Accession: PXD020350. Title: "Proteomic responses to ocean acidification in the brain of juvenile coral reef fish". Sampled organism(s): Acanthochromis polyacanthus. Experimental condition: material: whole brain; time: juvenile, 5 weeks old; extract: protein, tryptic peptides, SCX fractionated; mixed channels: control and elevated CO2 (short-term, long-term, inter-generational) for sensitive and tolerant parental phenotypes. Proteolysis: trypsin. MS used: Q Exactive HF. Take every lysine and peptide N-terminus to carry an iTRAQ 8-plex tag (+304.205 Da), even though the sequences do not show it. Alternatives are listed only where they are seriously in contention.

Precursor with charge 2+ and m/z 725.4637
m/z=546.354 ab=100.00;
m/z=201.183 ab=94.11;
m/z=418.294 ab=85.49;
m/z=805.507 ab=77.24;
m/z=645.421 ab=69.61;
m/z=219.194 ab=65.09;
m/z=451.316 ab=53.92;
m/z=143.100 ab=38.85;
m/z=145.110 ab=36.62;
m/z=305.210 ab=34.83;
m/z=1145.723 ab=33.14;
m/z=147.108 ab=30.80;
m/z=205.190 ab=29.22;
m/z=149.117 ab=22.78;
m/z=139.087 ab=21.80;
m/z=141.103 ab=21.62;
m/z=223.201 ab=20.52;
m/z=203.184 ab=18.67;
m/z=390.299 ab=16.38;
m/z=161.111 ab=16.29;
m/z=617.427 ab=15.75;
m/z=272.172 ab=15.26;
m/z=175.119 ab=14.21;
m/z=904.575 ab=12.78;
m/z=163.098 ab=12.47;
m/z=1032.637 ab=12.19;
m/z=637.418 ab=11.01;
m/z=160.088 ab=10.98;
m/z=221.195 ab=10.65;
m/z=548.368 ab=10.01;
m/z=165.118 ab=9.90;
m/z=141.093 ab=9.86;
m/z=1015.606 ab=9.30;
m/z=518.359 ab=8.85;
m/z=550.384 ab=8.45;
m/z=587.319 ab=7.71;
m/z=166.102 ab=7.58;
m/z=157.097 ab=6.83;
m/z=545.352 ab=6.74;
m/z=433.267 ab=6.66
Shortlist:
1. IQVPASVK: 99%
Formula: C52[13C]14H116N16[15N]2O17; Precursor error: -3.3 ppm; Precursor neutral mass: 1448.913 Da; Residues whose order the peaks leave open: P4-A5
Ions assigned:
m/z 451.316: y1
m/z 550.384: y2
m/z 637.418: y3
m/z 805.507: y5
m/z 904.575: y6
m/z 1032.637: y7
m/z 418.294: b1
m/z 546.354: b2
m/z 645.421: b3
m/z 1015.606: y7-NH3
m/z 390.299: a1
m/z 518.359: a2
m/z 617.427: a3
m/z 305.210: whole tag